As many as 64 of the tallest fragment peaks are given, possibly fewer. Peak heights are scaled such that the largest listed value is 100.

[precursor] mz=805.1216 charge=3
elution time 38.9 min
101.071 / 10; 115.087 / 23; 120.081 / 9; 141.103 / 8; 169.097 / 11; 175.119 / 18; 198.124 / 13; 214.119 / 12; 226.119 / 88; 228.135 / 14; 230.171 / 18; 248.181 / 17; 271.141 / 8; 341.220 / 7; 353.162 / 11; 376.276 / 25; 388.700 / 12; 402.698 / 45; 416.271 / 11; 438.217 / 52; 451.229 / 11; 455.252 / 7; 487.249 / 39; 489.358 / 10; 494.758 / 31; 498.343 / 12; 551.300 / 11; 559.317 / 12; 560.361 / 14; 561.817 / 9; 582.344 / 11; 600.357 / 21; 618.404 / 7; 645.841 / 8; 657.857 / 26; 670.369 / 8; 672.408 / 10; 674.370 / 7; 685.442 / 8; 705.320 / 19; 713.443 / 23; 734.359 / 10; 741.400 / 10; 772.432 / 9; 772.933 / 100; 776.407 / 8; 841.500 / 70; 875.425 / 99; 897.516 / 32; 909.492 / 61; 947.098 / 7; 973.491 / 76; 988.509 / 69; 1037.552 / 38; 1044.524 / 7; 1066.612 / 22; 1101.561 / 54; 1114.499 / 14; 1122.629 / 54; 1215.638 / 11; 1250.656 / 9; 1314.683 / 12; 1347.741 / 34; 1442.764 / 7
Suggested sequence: [TMT6plex]-VSPSIQPQPQPQPQPISLSR (prob. 90%)
Modified residues: a TMT 6/10/11-plex tag on the N-terminus
Calculated mass: 2412.3328 Da
Cleavages seen: 9 of 19
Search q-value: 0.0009
Order not fixed by the main ion series: V1-S2, P3-S4, P7-Q8, P9-Q10, P11-Q12, P13-Q14, P15-S19
Peak labels: 101.071 -> imm. Q; 175.119 -> y1+; 230.171 -> whole tag; 416.271 -> b2+; 451.229 -> int(QPQP); 561.817 -> y10++; 582.344 -> b4-H2O+; 600.357 -> b4+; 672.408 -> y6+; 674.370 -> y12++; 685.442 -> a5+; 713.443 -> b5+; 841.500 -> b6+; 897.516 -> y8+; 1066.612 -> b8+; 1122.629 -> y10+; 1347.741 -> y12+
Probably co-isolated: [TMT6plex]-SNC[Carbamidomethyl]NVAIINVGAPAAGM[Oxidation]NAAVR/3 at m/z 805.75, with 705.320 -> b4+; 734.359 -> y7+; 875.425 -> b6+; 973.491 -> y10+; 988.509 -> b7+; 1044.524 -> y11+; 1215.638 -> b9+; 1442.764 -> b12+

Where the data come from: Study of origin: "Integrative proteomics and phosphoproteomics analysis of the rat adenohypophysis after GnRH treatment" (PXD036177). Species of origin: Rattus norvegicus. Experimental condition: material: adenohypophysis; multiplexed conditions: negative control and GnRH (gonadorelin) treated. The digesting enzyme was trypsin. Peptides were fragmented with HCD and the spectra were recorded on Q Exactive HF.